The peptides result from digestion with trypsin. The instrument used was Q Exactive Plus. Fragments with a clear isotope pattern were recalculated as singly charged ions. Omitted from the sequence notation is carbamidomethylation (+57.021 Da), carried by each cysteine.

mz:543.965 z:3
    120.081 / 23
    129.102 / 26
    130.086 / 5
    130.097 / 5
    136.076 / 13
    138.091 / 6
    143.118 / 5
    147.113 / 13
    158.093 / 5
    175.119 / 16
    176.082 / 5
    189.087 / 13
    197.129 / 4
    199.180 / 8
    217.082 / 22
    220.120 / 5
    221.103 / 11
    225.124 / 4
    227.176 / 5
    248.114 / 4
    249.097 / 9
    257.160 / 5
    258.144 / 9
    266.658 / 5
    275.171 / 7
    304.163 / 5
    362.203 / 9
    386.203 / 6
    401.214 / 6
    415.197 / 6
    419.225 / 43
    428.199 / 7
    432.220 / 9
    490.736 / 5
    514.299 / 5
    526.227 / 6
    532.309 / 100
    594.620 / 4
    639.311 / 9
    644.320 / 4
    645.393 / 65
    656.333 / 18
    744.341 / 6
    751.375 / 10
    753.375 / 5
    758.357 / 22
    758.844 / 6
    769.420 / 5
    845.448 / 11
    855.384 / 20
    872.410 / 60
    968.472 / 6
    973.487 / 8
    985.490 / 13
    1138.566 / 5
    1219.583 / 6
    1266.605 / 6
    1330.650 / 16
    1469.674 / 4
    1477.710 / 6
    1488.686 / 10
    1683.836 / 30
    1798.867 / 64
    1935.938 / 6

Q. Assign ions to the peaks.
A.
129.102,y1-H2O
130.086,y1-NH3
138.091,y2²⁺
147.113,y1
189.087,a2
199.180,internal-LI-CO
217.082,b2
227.176,internal-LI
257.160,y2-H2O
258.144,b5²⁺
266.658,y5²⁺
275.171,y2
362.203,y3
386.203,internal-IGSQ
401.214,y4-H2O
419.225,y4
428.199,b8-NH3²⁺
514.299,y5-H2O
532.309,y5
644.320,b6
645.393,y6
855.384,b8-NH3
872.410,b8
968.472,b9-NH3
985.490,b9

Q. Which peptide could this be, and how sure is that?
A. SEIKGENNLIIGSQK
Match probability: 99%
Alternative assignments: nothing close

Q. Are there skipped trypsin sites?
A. Yes, 1: after K4.